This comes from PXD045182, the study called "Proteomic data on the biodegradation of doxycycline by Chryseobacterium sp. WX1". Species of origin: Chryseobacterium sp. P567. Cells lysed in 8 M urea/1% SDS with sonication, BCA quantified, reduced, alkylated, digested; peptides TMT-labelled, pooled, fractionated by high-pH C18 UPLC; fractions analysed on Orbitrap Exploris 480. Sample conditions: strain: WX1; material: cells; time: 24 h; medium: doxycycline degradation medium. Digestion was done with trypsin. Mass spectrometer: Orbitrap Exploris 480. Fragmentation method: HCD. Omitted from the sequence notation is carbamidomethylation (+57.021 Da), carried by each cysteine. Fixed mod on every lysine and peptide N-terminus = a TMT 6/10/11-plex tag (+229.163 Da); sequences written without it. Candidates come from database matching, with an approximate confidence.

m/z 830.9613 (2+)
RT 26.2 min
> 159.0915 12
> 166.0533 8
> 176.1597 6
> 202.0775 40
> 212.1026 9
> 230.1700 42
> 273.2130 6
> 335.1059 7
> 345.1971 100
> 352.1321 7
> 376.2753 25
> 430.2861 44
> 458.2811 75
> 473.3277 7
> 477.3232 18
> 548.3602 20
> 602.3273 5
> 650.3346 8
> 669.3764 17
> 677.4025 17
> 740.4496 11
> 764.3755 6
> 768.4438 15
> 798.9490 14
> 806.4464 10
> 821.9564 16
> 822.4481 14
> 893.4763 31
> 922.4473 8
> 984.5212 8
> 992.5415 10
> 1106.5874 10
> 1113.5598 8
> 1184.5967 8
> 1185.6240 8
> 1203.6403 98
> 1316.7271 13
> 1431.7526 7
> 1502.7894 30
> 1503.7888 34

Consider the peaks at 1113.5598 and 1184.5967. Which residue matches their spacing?
The step is 71.0369; alanine (A) has residue mass 71.0371 and matches it.

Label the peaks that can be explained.
ion	m/z
y1 +K	376.2753
y2 +T	477.3232
y3 +A	548.3602
y4 +E	677.4025
y5 +E	806.4464
y6 +S	893.4763
y7 +V	992.5415
y8 +N	1106.5874
y9 +P	1203.6403
y9^2	602.3273
y10 +I	1316.7271
b1 +D	345.1971
b2 +I	458.2811
b4 +PN	669.3764
b5 +V	768.4438
b7 +SE	984.5212
b8 +E	1113.5598
b9 +A	1184.5967
y9-H2O	1185.6240
a2	430.2861
a5	740.4496
p-H2O^2	821.9564
p-NH3^2	822.4481
int. PN	212.1026
whole tag	230.1700

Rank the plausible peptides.
DIPNVSEEATK - 0.99